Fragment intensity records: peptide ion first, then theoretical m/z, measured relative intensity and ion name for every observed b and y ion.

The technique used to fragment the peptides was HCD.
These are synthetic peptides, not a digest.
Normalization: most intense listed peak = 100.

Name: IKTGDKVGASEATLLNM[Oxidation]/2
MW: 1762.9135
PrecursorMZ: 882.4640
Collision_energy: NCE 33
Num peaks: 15
166.05 51 y1+
242.19 16 b2+
280.10 100 y2+
393.18 24 y3+
629.84 24 b13++
643.38 8 b6+
686.38 20 b14++
742.45 16 b7+
799.47 9 b8+
870.50 14 b9+
1086.58 10 b11+
1157.62 20 b12+
1258.66 21 b13+
1371.75 28 b14+
1484.83 14 b15+

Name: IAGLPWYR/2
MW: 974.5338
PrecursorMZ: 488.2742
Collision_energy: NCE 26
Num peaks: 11
175.12 2 y1+
185.13 27 b2+
242.15 45 b3+
311.16 11 y4++
338.18 2 y2+
355.23 7 b4+
524.26 2 y3+
621.31 100 y4+
734.40 6 y5+
791.42 61 y6+
862.46 33 y7+

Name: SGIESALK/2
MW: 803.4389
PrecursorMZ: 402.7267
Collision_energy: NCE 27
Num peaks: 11
145.06 20 b2+
147.11 17 y1+
258.14 9 b3+
260.20 11 y2+
330.70 14 y6++
331.23 4 y3+
387.19 2 b4+
418.27 36 y4+
547.31 100 y5+
660.39 34 y6+
717.41 36 y7+

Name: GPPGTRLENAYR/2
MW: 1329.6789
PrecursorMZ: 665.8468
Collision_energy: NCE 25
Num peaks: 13
155.08 42 b2+
175.12 100 y1+
409.22 10 y3+
461.25 7 y7++
523.26 82 y4+
566.30 11 b6+
578.79 9 b11++
588.81 42 y10++
637.34 33 y11++
765.39 18 y6+
808.43 74 b8+
993.51 16 b10+
1156.57 87 b11+

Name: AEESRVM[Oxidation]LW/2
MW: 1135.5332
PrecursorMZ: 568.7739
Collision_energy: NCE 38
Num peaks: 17
201.09 97 b2+
205.10 100 y1+
287.14 4 b5++
318.18 37 y2+
330.13 6 b3+
336.67 5 b6++
410.19 6 b7++
417.16 2 b4+
465.22 2 y3+
573.26 48 b5+
672.33 32 b6+
720.39 4 y5+
807.42 25 y6+
819.37 57 b7+
932.45 15 b8+
936.46 45 y7+
1065.50 3 y8+

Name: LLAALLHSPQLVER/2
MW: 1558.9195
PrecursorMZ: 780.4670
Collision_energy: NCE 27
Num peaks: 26
175.12 11 y1+
227.18 13 b2+
298.21 18 b3+
304.16 4 y2+
369.25 46 b4+
403.23 7 y3+
482.33 44 b5+
483.26 13 y8++
516.31 2 y4+
539.80 8 y9++
595.42 18 b6+
596.35 11 y10++
631.86 18 y11++
667.38 32 y12++
723.92 8 y13++
732.48 28 b7+
741.43 43 y6+
828.46 72 y7+
965.52 100 y8+
1044.62 2 b10+
1078.60 45 y9+
1191.68 14 y10+
1256.77 2 b12+
1262.72 4 y11+
1333.76 12 y12+
1385.82 4 b13+

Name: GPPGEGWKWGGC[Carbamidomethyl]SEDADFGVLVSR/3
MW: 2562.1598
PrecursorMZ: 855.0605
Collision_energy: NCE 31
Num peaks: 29
155.08 98 b2+
175.12 29 y1+
252.13 16 b3+
262.15 29 y2+
309.16 11 b4+
361.22 22 y3+
438.20 19 b5+
474.30 49 y4+
495.22 5 b6+
573.37 13 y5+
630.39 76 y6+
681.30 11 b7+
777.46 100 y7+
809.39 7 b8+
892.49 45 y8+
941.94 17 y17++
963.53 52 y9+
995.47 10 b9+
1063.49 7 y19++
1078.55 35 y10+
1109.52 3 b11+
1156.52 5 y21++
1205.05 41 y22++
1207.60 12 y11+
1294.63 20 y12+
1454.66 5 y13+
1511.68 13 y14+
1568.70 30 y15+
1754.78 18 y16+

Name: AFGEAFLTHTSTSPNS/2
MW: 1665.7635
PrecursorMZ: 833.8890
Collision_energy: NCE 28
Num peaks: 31
219.11 18 b2+
220.09 10 y2+
276.13 13 b3+
317.15 100 y3+
404.18 17 y4+
405.18 16 b4+
476.21 7 b5+
505.23 1 y5+
581.78 1 b11++
592.26 1 y6+
596.29 1 y11++
623.28 7 b6+
632.30 1 b12++
675.82 1 b13++
693.30 2 y7+
724.35 1 b14++
736.37 3 b7+
798.37 1 y15++
830.36 7 y8+
837.41 1 b8+
931.41 11 y9+
974.47 5 b9+
1044.50 12 y10+
1075.52 7 b10+
1162.55 5 b11+
1191.56 14 y11+
1262.60 11 y12+
1263.60 10 b12+
1350.63 19 b13+
1391.64 1 y13+
1448.67 8 y14+

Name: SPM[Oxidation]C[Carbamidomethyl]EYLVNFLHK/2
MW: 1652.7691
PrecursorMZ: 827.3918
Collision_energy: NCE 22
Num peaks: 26
147.11 11 y1+
185.09 8 b2+
284.17 37 y2+
332.13 4 b3+
397.26 16 y3+
492.16 10 b4+
544.32 16 y4+
621.20 25 b5+
658.37 57 y5+
661.83 3 y10++
735.35 100 y11++
754.34 42 b12++
757.44 39 y6+
783.88 47 y12++
784.26 16 b6+
870.52 33 y7+
897.35 23 b7+
996.42 36 b8+
1033.58 36 y8+
1110.46 7 b9+
1162.63 17 y9+
1257.53 10 b10+
1322.66 36 y10+
1370.61 15 b11+
1469.69 10 y11+
1507.67 7 b12+

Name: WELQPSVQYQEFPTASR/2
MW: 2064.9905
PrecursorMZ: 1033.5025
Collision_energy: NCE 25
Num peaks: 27
175.12 2 y1+
262.15 4 y2+
316.13 33 b2+
333.19 1 y3+
429.21 15 b3+
531.29 25 y5+
557.27 26 b4+
678.36 11 y6+
741.36 1 b6+
755.37 36 y13++
807.40 6 y7+
819.40 12 y14++
840.43 5 b7+
875.94 9 y15++
935.46 7 y8+
968.48 4 b8+
1098.52 12 y9+
1131.55 2 b9+
1226.58 18 y10+
1259.61 1 b10+
1325.65 3 y11+
1388.65 2 b11+
1412.68 4 y12+
1509.73 100 y13+
1535.72 6 b12+
1637.79 5 y14+
1750.88 4 y15+

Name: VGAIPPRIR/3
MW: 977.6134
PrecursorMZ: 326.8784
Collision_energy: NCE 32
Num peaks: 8
157.10 9 b2+
175.12 100 y1+
271.18 10 y4++
288.20 13 y2+
319.71 87 y5++
440.28 27 y8++
541.36 20 y4+
638.41 56 y5+

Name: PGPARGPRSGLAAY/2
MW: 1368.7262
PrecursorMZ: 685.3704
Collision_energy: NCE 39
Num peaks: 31
155.08 68 b2+
182.08 100 y1+
252.13 13 b3+
253.12 43 y2+
323.17 13 b4+
324.16 4 y3+
395.23 22 b8++
417.73 2 y8++
438.74 6 b9++
446.24 3 y9++
467.25 11 b10++
479.27 24 b5+
494.26 4 y5+
523.80 16 b11++
524.29 13 y10++
536.29 9 b6+
559.31 20 b12++
559.81 16 y11++
594.83 18 b13++
608.33 13 y12++
633.35 3 b7+
636.84 20 y13++
737.39 2 y7+
834.45 15 y8+
876.48 2 b9+
891.47 58 y9+
933.50 4 b10+
1046.59 5 b11+
1047.57 5 y10+
1118.61 2 y11+
1272.68 3 y13+